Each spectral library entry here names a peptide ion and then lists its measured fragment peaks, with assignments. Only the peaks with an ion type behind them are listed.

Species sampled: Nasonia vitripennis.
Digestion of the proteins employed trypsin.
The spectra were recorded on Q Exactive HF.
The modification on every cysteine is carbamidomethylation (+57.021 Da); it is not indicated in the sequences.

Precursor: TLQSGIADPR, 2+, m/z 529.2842
[74.061,7] a1
[84.045,15] imm Q-NH3
[86.097,100] imm L/I
[88.040,7] imm D
[101.071,27] imm Q
[143.118,12] internal-GI-CO
[159.076,9] internal-AD-CO
[171.113,7] internal-GI
[175.119,26] y1
[187.071,6] internal-AD
[187.143,42] a2
[197.129,11] b2-H2O
[215.139,15] b2
[272.171,87] y2
[628.334,7] y6
[715.370,13] y7
[843.425,8] y8
Assignment confidence: 0.99

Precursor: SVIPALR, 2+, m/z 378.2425
[70.066,7] imm P
[72.081,5] imm V
[86.097,77] imm L/I
[159.113,59] a2
[169.096,3] b2-H2O
[175.119,15] y1
[185.128,1] internal-AL
[187.107,54] b2
[228.650,27] y4^2
[271.176,2] y2-NH3
[282.180,2] b3-H2O
[285.192,5] y5^2
[288.202,3] y2
[300.191,2] b3
[359.240,6] y3
[439.265,4] y4-NH3
[456.292,100] y4
[569.376,23] y5
Assignment confidence: 0.99

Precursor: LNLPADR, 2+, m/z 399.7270
[70.066,11] imm P
[86.097,99] imm L/I
[175.119,27] y1
[183.150,3] internal-LP-CO
[200.139,13] a2
[211.107,17] b2-NH3
[211.143,1] internal-LP
[228.134,98] b2
[229.621,13] y4^2
[284.124,1] internal-PAD
[286.164,2] y5^2
[290.146,1] y2
[341.218,5] b3
[361.183,13] y3
[441.210,7] y4-NH3
[458.235,100] y4
[571.319,25] y5
[668.334,3] y6-NH3
[685.364,6] y6
Assignment confidence: 0.99